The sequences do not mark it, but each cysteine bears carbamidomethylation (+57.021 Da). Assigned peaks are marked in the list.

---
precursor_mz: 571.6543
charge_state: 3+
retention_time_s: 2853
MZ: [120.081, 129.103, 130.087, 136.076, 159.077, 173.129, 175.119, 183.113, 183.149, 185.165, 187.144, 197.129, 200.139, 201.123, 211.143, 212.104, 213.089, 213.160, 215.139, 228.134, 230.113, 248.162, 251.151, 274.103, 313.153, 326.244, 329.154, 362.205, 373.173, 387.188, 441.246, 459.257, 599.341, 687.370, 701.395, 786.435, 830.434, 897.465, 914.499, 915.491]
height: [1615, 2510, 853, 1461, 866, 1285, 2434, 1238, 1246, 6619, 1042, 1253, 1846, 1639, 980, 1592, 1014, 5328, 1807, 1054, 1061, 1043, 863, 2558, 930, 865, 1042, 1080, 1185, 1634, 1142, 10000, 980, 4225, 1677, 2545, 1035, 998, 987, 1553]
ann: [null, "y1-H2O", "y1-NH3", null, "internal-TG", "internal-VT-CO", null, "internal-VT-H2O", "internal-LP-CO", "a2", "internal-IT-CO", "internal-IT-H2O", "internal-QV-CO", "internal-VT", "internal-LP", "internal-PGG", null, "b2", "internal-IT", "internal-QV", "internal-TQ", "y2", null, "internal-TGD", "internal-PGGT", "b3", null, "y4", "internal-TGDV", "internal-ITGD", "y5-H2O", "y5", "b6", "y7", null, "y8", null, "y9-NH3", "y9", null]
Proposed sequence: IVITGDVTQVDLPGGTK
Match confidence: 0.99
Next best: none found
Modifications: none
Molecular formula: C75H129N19O26
Calculated mass: 1711.9356 Da
Error: +3.2 ppm
Matched intensity: 83%
Source protein: PhoH-like protein (OGH68_11515, A0ABY6I501)
Protein positions: 636-652
Species: Streptomyces peucetius
Precursor neutral mass: 1711.941 Da

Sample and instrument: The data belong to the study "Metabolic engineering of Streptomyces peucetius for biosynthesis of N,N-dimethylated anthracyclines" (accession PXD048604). The biological material was derived from Streptomyces peucetius subsp. caesius. Protease: trypsin. The spectra come from Q Exactive HF, and fragmentation was by HCD.